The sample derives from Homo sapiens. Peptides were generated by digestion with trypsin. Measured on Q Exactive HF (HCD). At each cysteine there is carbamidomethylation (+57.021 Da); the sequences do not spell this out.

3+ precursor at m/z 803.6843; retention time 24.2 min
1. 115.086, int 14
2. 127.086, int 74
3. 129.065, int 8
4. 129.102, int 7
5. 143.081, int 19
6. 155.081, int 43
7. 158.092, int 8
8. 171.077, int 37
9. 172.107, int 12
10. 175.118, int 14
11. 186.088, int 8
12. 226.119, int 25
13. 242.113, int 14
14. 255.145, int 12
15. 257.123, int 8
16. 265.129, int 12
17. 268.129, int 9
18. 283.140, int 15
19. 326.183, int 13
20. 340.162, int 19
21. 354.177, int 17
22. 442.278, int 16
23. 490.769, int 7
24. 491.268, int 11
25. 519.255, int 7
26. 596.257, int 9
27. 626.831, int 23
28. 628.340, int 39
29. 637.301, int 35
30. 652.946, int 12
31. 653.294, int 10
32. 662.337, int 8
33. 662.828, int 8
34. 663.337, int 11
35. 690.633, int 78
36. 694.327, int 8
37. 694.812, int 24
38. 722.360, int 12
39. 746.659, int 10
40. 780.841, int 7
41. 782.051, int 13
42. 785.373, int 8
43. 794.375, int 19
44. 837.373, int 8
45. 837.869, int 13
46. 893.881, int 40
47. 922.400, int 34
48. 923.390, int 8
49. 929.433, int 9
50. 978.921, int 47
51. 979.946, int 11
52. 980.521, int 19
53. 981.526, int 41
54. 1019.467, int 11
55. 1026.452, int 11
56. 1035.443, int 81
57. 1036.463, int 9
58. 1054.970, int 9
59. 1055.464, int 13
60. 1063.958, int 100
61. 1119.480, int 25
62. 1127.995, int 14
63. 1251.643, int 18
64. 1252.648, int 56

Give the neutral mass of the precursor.
2408.031 Da, found by subtracting 1.00728 from the m/z and multiplying the difference by 3.

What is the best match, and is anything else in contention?
GPQGP[Oxidation]P[Oxidation]GP[Oxidation]P[Oxidation]GDDGMRGEDGEIGPR
Match probability: 90%
Next best: none close

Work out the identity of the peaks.
y1 175.118
y4 442.278
y6 628.340
y9 929.433
y12^2 637.301
y13^2 694.812
y15^2 780.841
y16^2 837.373
y17^2 893.881
y18^2 922.400
y19^2 978.921
y20^2 1035.443
y21^2 1063.958
y22^2 1127.995
b2 155.081
b3 283.140
b4 340.162
y1-NH3 158.092
y20-H2O^2 1026.452
y22-NH3^2 1119.480
b3-H2O 265.129
a2 127.086
a3 255.145
internal-GP[Oxidation]-CO 143.081
internal-GP[Oxidation] 171.077
internal-QG 186.088
internal-PQ 226.119
y16^2 13C 837.869